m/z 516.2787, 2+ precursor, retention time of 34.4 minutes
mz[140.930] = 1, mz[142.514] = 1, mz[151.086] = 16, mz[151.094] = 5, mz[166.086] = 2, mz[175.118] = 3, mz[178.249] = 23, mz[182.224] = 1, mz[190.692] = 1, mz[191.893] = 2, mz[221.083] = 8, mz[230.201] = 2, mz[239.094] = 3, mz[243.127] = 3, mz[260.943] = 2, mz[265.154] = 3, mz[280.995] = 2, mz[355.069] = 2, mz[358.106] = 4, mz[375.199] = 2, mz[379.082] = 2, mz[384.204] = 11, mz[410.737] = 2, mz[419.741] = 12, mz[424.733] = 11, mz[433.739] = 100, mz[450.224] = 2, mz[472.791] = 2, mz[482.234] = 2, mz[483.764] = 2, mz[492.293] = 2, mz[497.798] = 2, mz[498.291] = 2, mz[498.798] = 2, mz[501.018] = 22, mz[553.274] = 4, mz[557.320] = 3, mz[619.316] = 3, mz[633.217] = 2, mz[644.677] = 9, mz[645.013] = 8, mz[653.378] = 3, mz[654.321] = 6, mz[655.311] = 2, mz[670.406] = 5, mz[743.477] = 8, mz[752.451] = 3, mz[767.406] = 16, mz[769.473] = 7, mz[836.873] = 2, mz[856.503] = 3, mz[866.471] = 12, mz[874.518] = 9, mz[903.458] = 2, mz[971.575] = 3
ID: KESHATLVF
Estimated confidence: 99%
Modifications: none | Calculated mass: 1030.5447 Da | Explained intensity: 46% | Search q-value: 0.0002 | From protein: Signal transducer and activator of transcription 3 (STAT3, P40763) | Organism: Homo sapiens | Order not shown by the fragments: E2-H4
Fragment matches:
y1	166.086
y2	265.154
b7-H2O++	375.199
b7++	384.204
b8-H2O++	424.733
b8++	433.739
b4	482.234
b5	553.274
b6	654.321
b7	767.406
b8	866.471
y8	903.458
Probable second peptide in the scan: RMVAVLVSR/2 at m/z 515.81, with y1 175.118, b5 557.320, b6 670.406, y7 743.477, b7 769.473, b8 856.503, y8 874.518

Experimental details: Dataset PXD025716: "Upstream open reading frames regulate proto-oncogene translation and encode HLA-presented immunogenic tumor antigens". organism=Homo sapiens. Recorded for this sample: material: CD34-enriched hematopoietic progenitor cells from mobilized blood; clinical group: benign (no hematological malignancy); extract: HLA class I peptides (W6/32 immunoaffinity); method: nano-LC-MS/MS, Orbitrap Fusion Lumos, CID, positive. Take into account that no protease digestion was applied to these peptides. Fragmentation: CID.